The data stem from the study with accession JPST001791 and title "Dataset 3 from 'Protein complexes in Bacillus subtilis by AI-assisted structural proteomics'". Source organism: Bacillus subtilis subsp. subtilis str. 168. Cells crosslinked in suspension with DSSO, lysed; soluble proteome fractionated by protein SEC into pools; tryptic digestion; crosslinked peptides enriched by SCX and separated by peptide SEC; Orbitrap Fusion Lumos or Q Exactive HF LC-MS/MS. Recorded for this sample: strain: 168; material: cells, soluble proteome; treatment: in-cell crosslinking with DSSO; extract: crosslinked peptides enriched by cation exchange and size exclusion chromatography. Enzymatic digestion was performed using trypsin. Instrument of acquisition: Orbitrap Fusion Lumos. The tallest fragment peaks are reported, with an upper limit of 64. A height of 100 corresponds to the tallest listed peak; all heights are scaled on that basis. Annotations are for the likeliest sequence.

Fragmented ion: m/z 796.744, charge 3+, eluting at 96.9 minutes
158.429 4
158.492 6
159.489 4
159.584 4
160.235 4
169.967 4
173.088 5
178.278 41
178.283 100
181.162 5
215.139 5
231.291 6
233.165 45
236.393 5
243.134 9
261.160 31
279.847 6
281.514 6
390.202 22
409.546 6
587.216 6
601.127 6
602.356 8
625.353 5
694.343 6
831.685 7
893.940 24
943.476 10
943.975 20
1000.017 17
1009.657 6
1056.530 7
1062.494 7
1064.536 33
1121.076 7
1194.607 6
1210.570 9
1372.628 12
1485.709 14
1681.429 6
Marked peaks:
1062.494,y9
1372.628,y11 +YF
1485.709,y12 +L
893.940,y15(2+) +STI
943.476,y16(2+) +V
1000.017,y17(2+) +L
1064.536,y18(2+) +E
1121.076,y19(2+) +L
261.160,b2 +FL
390.202,b3 +E
602.356,b5 +LV
233.165,a2
1194.607,precursor(2+)
215.139,TI internal
243.134,LE internal
943.975,y16(2+) isotope
Likeliest peptide: FLELVSTILYFDGLEDEEKK
Posterior probability: 90%
Calculated monoisotopic mass: 2387.2148 Da; Share of listed intensity explained: 50%; Precursor neutral mass: 2387.210 Da; Residues the ladder does not order: S6-I8, Y10-F11, D12-K20